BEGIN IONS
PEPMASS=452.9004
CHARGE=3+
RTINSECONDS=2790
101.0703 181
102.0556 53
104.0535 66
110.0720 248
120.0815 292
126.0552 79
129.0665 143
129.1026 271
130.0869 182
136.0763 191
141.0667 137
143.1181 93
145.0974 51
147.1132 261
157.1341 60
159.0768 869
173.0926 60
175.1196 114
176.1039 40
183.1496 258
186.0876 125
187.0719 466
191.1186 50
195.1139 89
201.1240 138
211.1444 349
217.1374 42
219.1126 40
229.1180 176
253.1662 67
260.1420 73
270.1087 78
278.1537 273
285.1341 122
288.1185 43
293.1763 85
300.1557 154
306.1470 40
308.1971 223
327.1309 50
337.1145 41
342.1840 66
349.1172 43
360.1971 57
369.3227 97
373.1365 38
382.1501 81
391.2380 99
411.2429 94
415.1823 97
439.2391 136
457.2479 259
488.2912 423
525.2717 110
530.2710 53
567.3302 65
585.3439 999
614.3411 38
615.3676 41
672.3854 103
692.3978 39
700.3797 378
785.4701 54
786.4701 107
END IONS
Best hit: DALDATGQPPLMK 0.99
Modifications: none; Bonds covered: 8 of 12; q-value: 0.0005; Protein match: ATP-dependent 6-phosphofructokinase (pfkA, A0AA87TGX3); Residues the ladder does not order: D1-A2, A5-Q8
Peak identities: y1 147.1132; y2 278.1537; y3 391.2380; y4 488.2912; y5 585.3439; y5++ 293.1763; b2 187.0719; b3 300.1557; b4 415.1823; y1-H2O 129.1026; y1-NH3 130.0869; y2-H2O 260.1420; a2 159.0768; internal AT-CO 145.0974; internal AT 173.0926; internal PL-CO 183.1496; internal GQ 186.0876; internal PP 195.1139; internal LD-CO 201.1240; internal PL 211.1444; internal LD 229.1180; internal DAT-H2O 270.1087; internal DAT 288.1185; internal PPL 308.1971; internal PLM 342.1840; internal PPLM 439.2391; Imm-Q 101.0703; Imm-M 104.0535

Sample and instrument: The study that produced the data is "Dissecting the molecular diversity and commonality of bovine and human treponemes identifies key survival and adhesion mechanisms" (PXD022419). The sample: material: cell pellet. The proteins had been digested by trypsin. Source instrument: Q Exactive.